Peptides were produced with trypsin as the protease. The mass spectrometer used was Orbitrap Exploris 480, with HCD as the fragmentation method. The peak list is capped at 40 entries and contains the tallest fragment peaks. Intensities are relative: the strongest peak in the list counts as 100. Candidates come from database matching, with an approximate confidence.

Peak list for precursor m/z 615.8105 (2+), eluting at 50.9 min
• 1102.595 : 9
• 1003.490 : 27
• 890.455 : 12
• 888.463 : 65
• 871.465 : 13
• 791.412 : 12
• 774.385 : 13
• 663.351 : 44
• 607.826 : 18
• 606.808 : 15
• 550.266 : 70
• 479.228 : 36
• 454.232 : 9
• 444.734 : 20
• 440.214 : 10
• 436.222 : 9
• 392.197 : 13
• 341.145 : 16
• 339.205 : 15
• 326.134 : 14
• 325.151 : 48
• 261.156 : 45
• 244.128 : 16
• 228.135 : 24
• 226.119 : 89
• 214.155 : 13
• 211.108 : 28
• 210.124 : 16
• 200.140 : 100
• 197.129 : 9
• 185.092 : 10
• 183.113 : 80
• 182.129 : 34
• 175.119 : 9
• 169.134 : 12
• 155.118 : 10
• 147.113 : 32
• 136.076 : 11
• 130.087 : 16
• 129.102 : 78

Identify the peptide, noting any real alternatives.
QVDPQIASMNK (confidence 99%)

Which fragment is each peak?
a2 200.140 | internal-PQ 226.119 | y1-18 129.102 | y5 550.266 | y8 888.463 | b3-18 325.151 | y2 261.156 | y6 663.351 | y4 479.228 | y1 147.113 | b2-17 211.108 | y9 1003.490 | b2 228.135 | y8^2 444.734 | y2-17 244.128 | internal-DPQ 341.145 | y1-17 130.087 | b2-18 210.124 | internal-PQI 339.205 | parent-18^2 606.808 | b3-17 326.134 | y7-17 774.385 | y3 392.197 | y7 791.412 | b4 440.214 | internal-DPQI 454.232 | y8-17^2 436.222

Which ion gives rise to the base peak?
For m/z 200.140, the assignment is a2: the first 2 residues (QV), charge 1+, minus CO.

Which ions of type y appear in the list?
y1, y2, y3, y4, y5, y6, y7, y8 and y9.